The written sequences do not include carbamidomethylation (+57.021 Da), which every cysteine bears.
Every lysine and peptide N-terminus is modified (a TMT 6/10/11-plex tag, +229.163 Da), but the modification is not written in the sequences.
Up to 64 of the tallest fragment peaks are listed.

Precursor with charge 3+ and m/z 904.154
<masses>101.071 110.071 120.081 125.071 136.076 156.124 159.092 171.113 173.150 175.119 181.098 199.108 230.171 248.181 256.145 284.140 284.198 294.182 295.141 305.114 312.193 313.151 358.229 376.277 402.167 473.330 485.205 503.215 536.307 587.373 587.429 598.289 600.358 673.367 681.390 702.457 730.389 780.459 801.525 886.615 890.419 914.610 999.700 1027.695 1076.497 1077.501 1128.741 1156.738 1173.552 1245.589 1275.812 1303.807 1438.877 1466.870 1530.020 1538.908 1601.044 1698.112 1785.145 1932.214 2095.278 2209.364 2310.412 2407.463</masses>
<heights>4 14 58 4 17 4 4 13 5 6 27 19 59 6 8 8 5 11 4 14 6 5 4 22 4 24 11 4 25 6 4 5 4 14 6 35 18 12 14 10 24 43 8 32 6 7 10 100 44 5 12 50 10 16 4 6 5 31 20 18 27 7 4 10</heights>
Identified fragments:
- y1 +K, 376.28
- y2 +C, 536.31
- y3 +H, 673.37
- y4 +G, 730.39
- y5 +C, 890.42
- y6 +W, 1076.50
- y7 +P, 1173.55
- b1 +K, 587.43
- b2 +D, 702.46
- b3 +V, 801.53
- b4 +L, 914.61
- b5 +I, 1027.70
- b6 +E, 1156.74
- b7 +F, 1303.81
- b8 +Y, 1466.87
- a4, 886.62
- a5, 999.70
- a6, 1128.74
- a7, 1275.81
- a8, 1438.88
- int. PW-CO, 256.15
- int. PW, 284.14
- immonium H, 110.07
- immonium F, 120.08
- immonium Y, 136.08
- immonium W, 159.09
- intact tag, 230.17
- y6 M+1, 1077.50
Peptide: KDVLIEFYAPWCGHCK 99%
Modifications: only the fixed ones
Elemental formula: C117[13C]12H195N26[15N]3O30S2
Calculated mass: 2709.4380 Da
Explained intensity: 66%
Bonds covered: 15 of 15
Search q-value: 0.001
Observed mass: 2709.440 Da

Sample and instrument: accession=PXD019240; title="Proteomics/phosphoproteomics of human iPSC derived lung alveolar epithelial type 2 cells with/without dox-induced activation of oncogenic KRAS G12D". Origin (species): Homo sapiens. The sample: strain: iPSC line with NKX2-1 GFP and SFTPC tdTomato reporters; material: iPSC-derived alveolar epithelial type 2 cells; genotype: doxycycline-inducible KRAS G12D in AAVS1; extract: whole proteome; tmt mix: doxycycline vs vehicle. Proteins were proteolysed with trypsin. Analysis was carried out on Q Exactive HF-X. Charge deconvolution was applied to those fragments whose charge was readable.